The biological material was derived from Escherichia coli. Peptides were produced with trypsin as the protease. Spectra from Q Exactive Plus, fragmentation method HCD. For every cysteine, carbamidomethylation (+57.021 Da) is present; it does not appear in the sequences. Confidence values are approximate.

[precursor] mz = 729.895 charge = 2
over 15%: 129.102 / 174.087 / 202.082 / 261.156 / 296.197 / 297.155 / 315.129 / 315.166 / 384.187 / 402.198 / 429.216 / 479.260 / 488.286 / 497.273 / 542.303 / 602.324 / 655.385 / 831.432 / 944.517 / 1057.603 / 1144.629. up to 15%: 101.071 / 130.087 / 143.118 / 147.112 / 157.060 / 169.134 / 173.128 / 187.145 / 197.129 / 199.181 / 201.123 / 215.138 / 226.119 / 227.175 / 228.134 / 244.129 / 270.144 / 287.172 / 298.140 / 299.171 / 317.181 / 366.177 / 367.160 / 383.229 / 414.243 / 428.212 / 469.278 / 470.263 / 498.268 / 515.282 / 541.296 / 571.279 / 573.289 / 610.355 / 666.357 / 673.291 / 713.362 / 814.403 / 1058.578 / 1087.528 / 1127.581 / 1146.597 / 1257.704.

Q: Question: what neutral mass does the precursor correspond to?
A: That works out to 1457.775 Da: (m/z − 1.00728) × 2.

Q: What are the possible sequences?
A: NSLSLITQNNINK (0.90)

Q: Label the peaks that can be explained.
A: immonium Q (101.07), y1-H2O (129.10), y1-NH3 (130.09), y1 (147.11), int(SL-CO) (173.13), a2 (174.09), int(IT-CO) (187.15), int(IT-H2O) (197.13), int(LI-CO) (199.18), int(SL) (201.12), b2 (202.08), int(IT) (215.14), int(LI) (227.18), int(NI) (228.13), y2-NH3 (244.13), y2 (261.16), a3 (287.17), b3-H2O (297.16), b3-NH3 (298.14), b3 (315.17), b4-H2O (384.19), b4 (402.20), y4 (488.29), b5-H2O (497.27), b5 (515.28), y5 (602.32), b6-H2O (610.36), y6-NH3 (713.36), y7-NH3 (814.40), y7 (831.43), y8 (944.52), y9 (1057.60), y10 (1144.63), y11 (1257.70)

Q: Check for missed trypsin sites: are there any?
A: Zero.

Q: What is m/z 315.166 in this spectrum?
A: The peak at m/z 315.166 belongs to b3, i.e. the first 3 residues (NSL), charge 1+.

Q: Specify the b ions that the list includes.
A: b2, b3, b4 and b5.